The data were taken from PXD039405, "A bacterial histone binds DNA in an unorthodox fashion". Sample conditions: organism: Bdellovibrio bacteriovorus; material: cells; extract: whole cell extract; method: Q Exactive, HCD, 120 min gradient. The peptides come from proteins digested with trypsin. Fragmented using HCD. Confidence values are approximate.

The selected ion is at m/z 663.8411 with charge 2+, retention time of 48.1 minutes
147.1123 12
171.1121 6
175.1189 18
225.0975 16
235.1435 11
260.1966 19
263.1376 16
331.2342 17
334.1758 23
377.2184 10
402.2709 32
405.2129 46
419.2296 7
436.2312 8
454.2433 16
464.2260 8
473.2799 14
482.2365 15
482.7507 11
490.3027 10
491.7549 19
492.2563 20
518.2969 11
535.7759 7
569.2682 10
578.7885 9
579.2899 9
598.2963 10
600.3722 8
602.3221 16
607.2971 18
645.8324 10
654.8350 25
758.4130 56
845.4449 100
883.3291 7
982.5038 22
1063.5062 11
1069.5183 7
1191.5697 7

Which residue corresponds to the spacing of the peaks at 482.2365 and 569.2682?
A gap of 87.0317 fits serine (S), residue mass 87.0320.

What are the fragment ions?
b2	171.1121
y1	175.1189
int(SH)	225.0975
b5-H2O	464.2260
y4	473.2799
b5	482.2365
y9-H2O++	482.7507
y9++	491.7549
y9++ 13C	492.2563
b6	569.2682
y11++	578.7885
y11++ 13C	579.2899
y12-H2O++	598.2963
y5	602.3221
y12++	607.2971
precursor-H2O++	654.8350
y7	758.4130
y8	845.4449
y9	982.5038
y10	1069.5183

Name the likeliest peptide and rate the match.
* LGSSHSGVENALR [0.99]

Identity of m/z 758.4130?
The ion at m/z 758.4130 is y7, corresponding to the last 7 residues (GVENALR), charge 1+.

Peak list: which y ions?
y1, y4, y5, y7, y8, y9, y10, y11 and y12.